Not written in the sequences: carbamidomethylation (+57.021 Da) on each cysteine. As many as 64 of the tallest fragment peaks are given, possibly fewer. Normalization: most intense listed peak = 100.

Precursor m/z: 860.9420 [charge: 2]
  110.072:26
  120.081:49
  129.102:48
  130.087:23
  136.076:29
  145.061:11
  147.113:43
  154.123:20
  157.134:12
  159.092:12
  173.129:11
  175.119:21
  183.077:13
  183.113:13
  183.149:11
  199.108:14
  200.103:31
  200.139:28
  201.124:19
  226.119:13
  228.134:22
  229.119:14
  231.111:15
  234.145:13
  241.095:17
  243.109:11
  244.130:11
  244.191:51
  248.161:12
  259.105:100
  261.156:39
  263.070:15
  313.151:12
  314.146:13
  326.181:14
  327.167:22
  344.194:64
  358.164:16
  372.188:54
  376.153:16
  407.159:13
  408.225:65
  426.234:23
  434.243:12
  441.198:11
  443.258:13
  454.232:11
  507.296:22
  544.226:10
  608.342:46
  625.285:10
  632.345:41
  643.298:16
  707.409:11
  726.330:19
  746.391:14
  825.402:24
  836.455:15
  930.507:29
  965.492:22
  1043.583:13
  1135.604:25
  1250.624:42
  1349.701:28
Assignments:
y1	147.113
y2	261.156
y3	408.225
y4	507.296
y5	608.342
y6	707.409
y7	836.455
y8	965.492
y10	1135.604
y11	1250.624
y12	1349.701
b2	145.061
b3	259.105
b4	372.188
b7	643.298
y1-H2O	129.102
y1-NH3	130.087
y2-NH3	244.130
b3-H2O	241.095
b5-NH3	454.232
b7-H2O	625.285
a3	231.111
a4	344.194
VT-CO internal	173.129
VT-H2O internal	183.113
NI-CO internal	200.139
VT internal	201.124
NI internal	228.134
EV internal	229.119
EEV internal	358.164
Imm-F	120.081
Best hit: GSNIVN(deam)GLEEVTVFNK (confidence 99%)
Modifications: deamidation on N6; Elemental formula: C75H121N19O27; Precursor error: +0.9 ppm; Explained intensity: 60%; Cleavages seen: 14 of 15

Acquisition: Organisms in this study: Spodoptera frugiperda and Trichoplusia ni. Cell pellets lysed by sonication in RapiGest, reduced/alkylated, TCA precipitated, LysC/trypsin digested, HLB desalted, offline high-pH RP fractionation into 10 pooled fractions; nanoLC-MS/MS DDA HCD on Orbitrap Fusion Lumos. The sample: strain: Sf21; material: cells; extract: tryptic peptides, high pH reversed-phase prefractionated; method: MaxQuant Andromeda peak list, HCD FTMS. Digest: trypsin. Fragment peaks have been charge-reduced to 1+ wherever their charge could be determined.